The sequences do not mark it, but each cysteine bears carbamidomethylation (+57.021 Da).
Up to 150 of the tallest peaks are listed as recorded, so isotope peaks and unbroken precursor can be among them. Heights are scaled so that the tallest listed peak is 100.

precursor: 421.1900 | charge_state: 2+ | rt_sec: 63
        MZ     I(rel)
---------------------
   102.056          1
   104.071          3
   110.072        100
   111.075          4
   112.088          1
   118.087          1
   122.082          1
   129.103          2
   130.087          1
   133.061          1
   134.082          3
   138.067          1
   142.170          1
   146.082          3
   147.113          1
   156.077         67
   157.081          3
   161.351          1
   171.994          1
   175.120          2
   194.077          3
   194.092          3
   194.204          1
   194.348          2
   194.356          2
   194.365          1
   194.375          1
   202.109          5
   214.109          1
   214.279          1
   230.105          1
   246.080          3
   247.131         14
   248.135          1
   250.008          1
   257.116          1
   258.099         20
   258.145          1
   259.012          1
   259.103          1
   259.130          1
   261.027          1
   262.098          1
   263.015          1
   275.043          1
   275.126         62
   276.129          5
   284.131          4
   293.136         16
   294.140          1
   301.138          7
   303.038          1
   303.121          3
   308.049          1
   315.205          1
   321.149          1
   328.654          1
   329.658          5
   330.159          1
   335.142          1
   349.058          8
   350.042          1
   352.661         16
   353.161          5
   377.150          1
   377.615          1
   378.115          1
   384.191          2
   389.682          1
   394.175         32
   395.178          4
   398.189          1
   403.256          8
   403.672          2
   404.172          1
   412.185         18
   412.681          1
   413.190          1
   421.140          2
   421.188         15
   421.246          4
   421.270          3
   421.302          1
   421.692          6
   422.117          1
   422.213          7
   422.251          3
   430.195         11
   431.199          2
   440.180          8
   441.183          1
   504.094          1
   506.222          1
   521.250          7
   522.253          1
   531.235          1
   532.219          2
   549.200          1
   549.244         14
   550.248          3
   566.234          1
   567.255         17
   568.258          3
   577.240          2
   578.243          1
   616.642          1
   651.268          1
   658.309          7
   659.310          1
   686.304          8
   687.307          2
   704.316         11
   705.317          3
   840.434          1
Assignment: HHHHHH
Confidence: probable
Mods: none | Chemical formula: C36H44N18O7 | Mass error: +1.7 ppm | Backbone bonds with an ion: 5 of 5
Labelled peaks: 110.072 immonium H; 111.075 immonium H 13C; 138.067 y1-H2O; 156.077 y1; 157.081 y1 13C; 247.131 a2; 248.135 a2 13C; 257.116 b2-H2O; 275.126 b2; 276.129 b2 13C; 284.131 y4^2; 293.136 y2; 294.140 y2 13C; 352.661 y5^2; 353.161 y5^2 13C; 384.191 a3; 394.175 b3-H2O; 395.178 b3-H2O 13C; 412.185 b3; 412.681 parent-NH3^2; 413.190 b3 13C; 421.188 parent^2; 430.195 y3; 431.199 y3 13C; 521.250 a4; 522.253 a4 13C; 531.235 b4-H2O; 549.244 b4; 550.248 b4 13C; 567.255 y4; 568.258 y4 13C; 658.309 a5; 659.310 a5 13C; 686.304 b5; 687.307 b5 13C; 704.316 y5; 705.317 y5 13C

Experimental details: Sample source (organism): Homo sapiens. The sample: material: blood plasma. Peptide fragmentation: HCD.